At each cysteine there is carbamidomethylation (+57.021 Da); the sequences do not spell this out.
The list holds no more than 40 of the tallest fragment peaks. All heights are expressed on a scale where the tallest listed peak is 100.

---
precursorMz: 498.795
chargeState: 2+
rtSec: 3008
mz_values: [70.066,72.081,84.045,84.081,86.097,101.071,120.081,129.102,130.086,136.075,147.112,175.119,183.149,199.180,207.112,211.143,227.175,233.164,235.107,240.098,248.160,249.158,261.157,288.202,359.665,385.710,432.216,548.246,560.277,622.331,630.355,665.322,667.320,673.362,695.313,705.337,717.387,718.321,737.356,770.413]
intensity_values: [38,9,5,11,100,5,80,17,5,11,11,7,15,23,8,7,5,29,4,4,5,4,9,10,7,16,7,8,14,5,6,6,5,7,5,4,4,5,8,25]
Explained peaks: 70.066 imm P | 84.045 imm E-H2O | 86.097 imm L/I | 101.071 imm Q | 175.119 y1 | 183.149 int(IP-CO) | 199.180 a2 | 211.143 int(IP) | 227.175 b2 | 385.710 y7^2 | 432.216 y4 | 560.277 y5 | 673.362 y6 | 770.413 y7
What it could be:
  IIPLQAGER | 99%
PTMs: none
Explained intensity: 50%
Bond coverage: 5 of 8
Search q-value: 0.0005
Measured neutral mass: 995.575 Da

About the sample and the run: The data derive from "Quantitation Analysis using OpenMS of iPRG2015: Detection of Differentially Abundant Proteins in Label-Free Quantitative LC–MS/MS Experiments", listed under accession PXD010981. The sample comes from Saccharomyces cerevisiae. Conditions of this sample: strain: S288c (ATCC 204508); material: tryptic digest of whole cells with spiked-in protein digests; spike-in mixture: sample 1. Digestion enzyme: trypsin. Precursors were fragmented using HCD; instrument: Q Exactive.